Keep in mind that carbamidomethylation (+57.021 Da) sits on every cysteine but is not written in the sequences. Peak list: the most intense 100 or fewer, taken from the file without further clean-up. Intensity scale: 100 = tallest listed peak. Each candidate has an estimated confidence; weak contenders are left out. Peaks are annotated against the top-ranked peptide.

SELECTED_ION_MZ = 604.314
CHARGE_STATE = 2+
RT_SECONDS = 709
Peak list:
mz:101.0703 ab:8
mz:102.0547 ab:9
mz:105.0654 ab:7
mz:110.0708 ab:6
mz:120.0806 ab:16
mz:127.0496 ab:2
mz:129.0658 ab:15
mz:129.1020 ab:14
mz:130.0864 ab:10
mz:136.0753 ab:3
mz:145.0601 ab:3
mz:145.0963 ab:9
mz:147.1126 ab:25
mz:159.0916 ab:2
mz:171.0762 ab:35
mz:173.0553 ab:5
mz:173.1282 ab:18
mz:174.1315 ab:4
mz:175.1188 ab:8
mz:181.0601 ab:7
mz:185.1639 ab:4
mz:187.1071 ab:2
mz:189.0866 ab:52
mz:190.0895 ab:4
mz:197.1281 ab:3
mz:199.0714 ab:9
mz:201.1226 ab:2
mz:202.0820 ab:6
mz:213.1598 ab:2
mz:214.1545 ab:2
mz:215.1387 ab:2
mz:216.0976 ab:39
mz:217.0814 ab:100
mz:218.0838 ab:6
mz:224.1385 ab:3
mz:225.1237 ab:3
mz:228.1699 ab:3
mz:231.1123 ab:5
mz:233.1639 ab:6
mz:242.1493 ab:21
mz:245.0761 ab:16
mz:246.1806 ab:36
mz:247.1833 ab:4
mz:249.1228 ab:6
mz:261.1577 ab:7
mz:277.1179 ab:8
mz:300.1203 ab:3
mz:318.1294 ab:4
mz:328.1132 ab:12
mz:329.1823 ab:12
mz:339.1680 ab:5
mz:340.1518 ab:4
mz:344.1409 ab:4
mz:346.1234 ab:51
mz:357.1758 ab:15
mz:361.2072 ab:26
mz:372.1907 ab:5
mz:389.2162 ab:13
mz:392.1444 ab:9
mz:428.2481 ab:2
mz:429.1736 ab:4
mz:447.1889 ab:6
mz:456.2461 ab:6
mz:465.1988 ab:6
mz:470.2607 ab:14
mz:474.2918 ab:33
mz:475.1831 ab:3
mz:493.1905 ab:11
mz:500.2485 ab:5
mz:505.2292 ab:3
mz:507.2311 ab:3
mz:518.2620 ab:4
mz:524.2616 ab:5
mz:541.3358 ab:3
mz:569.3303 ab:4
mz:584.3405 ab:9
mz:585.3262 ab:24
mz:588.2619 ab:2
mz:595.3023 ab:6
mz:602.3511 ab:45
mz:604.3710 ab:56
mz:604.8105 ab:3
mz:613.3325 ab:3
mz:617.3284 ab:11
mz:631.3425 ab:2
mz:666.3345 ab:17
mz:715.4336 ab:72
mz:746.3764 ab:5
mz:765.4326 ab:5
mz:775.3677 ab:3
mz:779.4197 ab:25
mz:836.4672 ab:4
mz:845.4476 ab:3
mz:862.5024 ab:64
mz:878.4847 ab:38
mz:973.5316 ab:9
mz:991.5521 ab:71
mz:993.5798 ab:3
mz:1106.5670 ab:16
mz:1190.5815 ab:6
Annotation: 147.1126 [y1 +K], 246.1806 [y2 +V], 361.2072 [y3 +D], 474.2918 [y4 +L], 602.3511 [y5 +Q], 715.4336 [y6 +L], 862.5024 [y7 +F], 991.5521 [y8 +E], 1106.5670 [y9 +D], 217.0814 [b2 +TD], 346.1234 [b3 +E], 493.1905 [b4 +F], 129.1020 [y1-H2O], 130.0864 [y1-NH3], 228.1699 [y2-H2O], 584.3405 [y5-H2O], 585.3262 [y5-NH3], 973.5316 [y8-H2O], 199.0714 [b2-H2O], 328.1132 [b3-H2O], 475.1831 [b4-H2O], 588.2619 [b5-H2O], 189.0866 [a2], 318.1294 [a3], 465.1988 [a4], 595.3023 [precursor-H2O^2], 214.1545 [int. LQ-CO], 233.1639 [int. FL-CO], 242.1493 [int. LQ], 245.0761 [int. DE], 249.1228 [int. EF-CO], 261.1577 [int. FL], 277.1179 [int. EF], 357.1758 [int. QLD], 389.2162 [int. FLQ], 392.1444 [int. DEF], 456.2461 [int. QLDV], 470.2607 [int. LQLD], 505.2292 [int. DEFL], 518.2620 [int. EFLQ], 101.0703 [immonium Q], 102.0547 [immonium E], 120.0806 [immonium F], 190.0895 [a2+i], 218.0838 [b2+i], 247.1833 [y2+i]
Interpretation: TDEFLQLDVK
Match confidence: almost certain
Modifications: none
Molecular formula: C54H86N12O19
Bonds covered: 9 of 9
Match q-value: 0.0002
Precursor neutral mass: 1206.613 Da
Order taken from the database: none

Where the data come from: The digesting enzyme was trypsin. MS/MS acquired on Orbitrap Fusion Lumos.